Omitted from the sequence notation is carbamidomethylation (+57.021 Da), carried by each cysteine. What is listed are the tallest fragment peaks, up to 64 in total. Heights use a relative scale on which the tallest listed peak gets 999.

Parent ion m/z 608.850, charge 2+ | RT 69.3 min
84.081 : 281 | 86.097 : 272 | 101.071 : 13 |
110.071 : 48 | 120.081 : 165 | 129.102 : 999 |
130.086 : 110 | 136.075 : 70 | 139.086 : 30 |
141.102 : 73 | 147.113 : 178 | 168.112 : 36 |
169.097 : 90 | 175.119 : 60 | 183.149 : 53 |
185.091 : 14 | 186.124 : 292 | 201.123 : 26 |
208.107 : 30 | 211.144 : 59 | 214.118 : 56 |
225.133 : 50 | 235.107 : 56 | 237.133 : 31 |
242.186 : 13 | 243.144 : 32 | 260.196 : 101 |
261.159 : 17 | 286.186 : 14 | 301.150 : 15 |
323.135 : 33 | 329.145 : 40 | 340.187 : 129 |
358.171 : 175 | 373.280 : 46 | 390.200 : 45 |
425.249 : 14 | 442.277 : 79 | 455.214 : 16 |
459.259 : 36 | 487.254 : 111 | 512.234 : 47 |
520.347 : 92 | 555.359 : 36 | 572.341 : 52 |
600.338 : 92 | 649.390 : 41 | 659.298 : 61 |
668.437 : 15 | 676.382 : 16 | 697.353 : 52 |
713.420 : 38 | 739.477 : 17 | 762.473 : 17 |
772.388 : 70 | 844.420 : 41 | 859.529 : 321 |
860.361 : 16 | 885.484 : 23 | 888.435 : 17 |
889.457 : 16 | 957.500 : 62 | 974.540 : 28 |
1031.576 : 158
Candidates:
1. GKGDPLEFLLK	0.99
Formula: C57H93N13O16; Theoretical neutral mass: 1215.6863 Da; Explained intensity: 79%; Cleavages seen: 9 of 10; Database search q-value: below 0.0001; Protein's organism: Dreissena polymorpha; Precursor neutral mass: 1215.685 Da; Stretches of unproven order: G1-K2
Annotated peaks: imm(K-NH3) = 84.08; imm(L/I) = 86.10; imm(F) = 120.08; y1-H2O = 129.10; y1-NH3 = 130.09; y1 = 147.11; b2-H2O = 168.11; b2-NH3 = 169.10; internal PL-CO = 183.15; b2 = 186.12; internal PL = 211.14; b3-H2O = 225.13; y2-H2O = 242.19; b3 = 243.14; y2 = 260.20; internal FL = 261.16; internal KGD = 301.15; internal PLE = 340.19; b4 = 358.17; y3 = 373.28; internal LEF = 390.20; internal DPLE = 455.21; internal PLEF = 487.25; y4 = 520.35; precursor-NH3^2 = 600.34; y5 = 649.39; b7 = 697.35; internal PLEFLL = 713.42; y6 = 762.47; b8 = 844.42; y7 = 859.53; b9 = 957.50; y9 = 1031.58

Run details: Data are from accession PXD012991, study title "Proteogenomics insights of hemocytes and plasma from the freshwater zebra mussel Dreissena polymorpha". Species sampled: Dreissena polymorpha. Proteolytic enzyme: trypsin. MS used: Q Exactive.